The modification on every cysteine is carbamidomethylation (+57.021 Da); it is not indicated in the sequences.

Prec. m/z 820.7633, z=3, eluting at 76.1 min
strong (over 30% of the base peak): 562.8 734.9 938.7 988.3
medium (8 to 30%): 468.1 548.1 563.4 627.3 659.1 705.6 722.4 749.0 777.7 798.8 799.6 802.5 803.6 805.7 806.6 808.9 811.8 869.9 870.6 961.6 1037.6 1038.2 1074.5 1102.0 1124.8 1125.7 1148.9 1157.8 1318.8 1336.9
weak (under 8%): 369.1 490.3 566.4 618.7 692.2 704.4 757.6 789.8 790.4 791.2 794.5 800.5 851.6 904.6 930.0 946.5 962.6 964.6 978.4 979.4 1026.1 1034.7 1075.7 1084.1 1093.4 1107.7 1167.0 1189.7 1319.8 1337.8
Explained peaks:
ion	m/z
y10	1124.8
y10^2	562.8
y11^2	627.3
y13^2	705.6
y14^2	749.0
y15^2	805.7
y16^2	869.9
y17^2	938.7
y18^2	988.3
y18^3	659.1
y19^2	1037.6
y19^3	692.2
y21^2	1102.0
y21^3	734.9
b7	722.4
b8	851.6
b9	964.6
b13	1336.9
y10-NH3	1107.7
b4-H2O	369.1
b5-H2O	468.1
b7-H2O	704.4
b9-H2O	946.5
b21-H2O^2	1084.1
b22-H2O^2	1148.9
y10 13C	1125.7
b13 13C	1337.8
Sequence: EEGAVVHELSGVEPNPRLATVEK
P(correct): 99%
Alternatives: -
Mods: none; Calculated monoisotopic mass: 2459.2656 Da; Precursor error: +1.0 ppm; Protein's organism: Bacillus subtilis; Measured neutral mass: 2459.268 Da

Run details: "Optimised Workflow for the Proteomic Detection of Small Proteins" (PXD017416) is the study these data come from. Species of origin: Bacillus subtilis subsp. subtilis str. 168. Cleaved with trypsin. Peptides were fragmented with CID. Low-resolution MS/MS; allow 0.5 m/z on fragment masses.